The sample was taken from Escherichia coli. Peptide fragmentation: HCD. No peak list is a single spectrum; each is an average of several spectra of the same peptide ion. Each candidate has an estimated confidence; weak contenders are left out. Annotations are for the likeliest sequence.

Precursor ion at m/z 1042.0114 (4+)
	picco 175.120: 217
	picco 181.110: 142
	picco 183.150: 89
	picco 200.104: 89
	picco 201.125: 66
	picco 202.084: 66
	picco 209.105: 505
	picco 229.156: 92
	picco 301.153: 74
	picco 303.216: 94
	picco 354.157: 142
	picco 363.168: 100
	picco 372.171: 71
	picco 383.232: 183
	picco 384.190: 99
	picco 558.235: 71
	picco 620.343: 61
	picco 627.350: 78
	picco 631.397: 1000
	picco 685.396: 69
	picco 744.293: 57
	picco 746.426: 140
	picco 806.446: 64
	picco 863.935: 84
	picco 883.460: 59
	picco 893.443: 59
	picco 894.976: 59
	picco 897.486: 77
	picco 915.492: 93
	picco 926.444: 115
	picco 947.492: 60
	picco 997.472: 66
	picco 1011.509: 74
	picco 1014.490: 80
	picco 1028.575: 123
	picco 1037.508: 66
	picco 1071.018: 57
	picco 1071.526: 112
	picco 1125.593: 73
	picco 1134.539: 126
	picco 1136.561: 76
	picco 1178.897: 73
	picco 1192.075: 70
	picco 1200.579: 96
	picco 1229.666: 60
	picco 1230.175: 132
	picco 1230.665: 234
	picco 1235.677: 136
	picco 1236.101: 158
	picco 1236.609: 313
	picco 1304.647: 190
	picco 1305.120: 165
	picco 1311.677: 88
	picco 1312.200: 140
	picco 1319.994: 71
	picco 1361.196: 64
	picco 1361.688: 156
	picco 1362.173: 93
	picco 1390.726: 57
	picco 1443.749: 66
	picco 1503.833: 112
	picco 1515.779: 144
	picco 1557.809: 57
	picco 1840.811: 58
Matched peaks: y1+ (175.120), y5+ (631.397), y6+ (746.426), y17++ (1071.526), y20++ (1236.609), y21++ (1305.120), b2+ (209.105), b3+ (372.171), b5+ (558.235), b7+ (744.293), b10+ (1134.539), b13+ (1443.749), b30+++ (1178.897), y19-H2O++ (1192.075), b3-H2O+ (354.157), a2+ (181.110), parent-H2O++++ (1037.508), int(AQ) (200.104), int(LS) (201.125)
Assignment: HAYGEGEKYVPLVLHAQMLWDELSRHN[Deamidated]EDDPIFVR, 80% / HAYGEGEKYVPLVLHAQ[Deamidated]MLWDELSRHNEDDPIFVR, 10%
Too few site-determining ions to place the modification firmly.